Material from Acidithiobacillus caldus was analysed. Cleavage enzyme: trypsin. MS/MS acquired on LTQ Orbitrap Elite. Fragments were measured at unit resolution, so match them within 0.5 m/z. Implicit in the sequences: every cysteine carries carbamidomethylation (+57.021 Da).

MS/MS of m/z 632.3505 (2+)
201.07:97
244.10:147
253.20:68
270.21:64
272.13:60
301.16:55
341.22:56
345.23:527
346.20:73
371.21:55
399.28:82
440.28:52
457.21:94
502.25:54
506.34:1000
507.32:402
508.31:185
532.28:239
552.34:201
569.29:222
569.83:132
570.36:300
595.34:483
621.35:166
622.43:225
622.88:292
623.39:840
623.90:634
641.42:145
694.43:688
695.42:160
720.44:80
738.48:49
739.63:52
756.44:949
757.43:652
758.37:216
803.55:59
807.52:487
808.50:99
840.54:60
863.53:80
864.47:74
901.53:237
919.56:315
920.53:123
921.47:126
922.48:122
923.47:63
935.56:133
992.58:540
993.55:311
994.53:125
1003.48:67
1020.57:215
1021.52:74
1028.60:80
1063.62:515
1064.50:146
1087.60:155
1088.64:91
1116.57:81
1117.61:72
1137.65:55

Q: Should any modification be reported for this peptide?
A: Nope.

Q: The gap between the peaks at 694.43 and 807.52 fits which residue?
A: The residue mass of leucine or isoleucine (L/I) is 113.08, which matches the gap of 113.09.

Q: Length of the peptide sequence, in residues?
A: 12 residues.

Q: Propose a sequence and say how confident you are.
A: SLAGQIVSYTPK, probability 99%

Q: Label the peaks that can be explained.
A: y3 345.23, y4 508.31, y5 595.34, y6 694.43, y7 807.52, y8 935.56, y9 992.58, y10 1063.62, y10++ 532.28, b2 201.07, b3 272.13, b5 457.21, b6 570.36, b8 756.44, b9 919.56, b10 1020.57, b11 1117.61, b5-NH3 440.28, b6-H2O 552.34, b8-H2O 738.48, b9-H2O 901.53, b10-NH3 1003.48, a4 301.16, a7 641.42, y2 or a3 244.10, parent-H2O++ 623.39, y6 13C 695.42, y7 13C 808.50, b9 13C 920.53, y9 13C 993.55, b10 13C 1021.52, y10 13C 1064.50

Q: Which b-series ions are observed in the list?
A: b2, b3, b5, b6, b8, b9, b10 and b11.

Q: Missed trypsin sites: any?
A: No, none.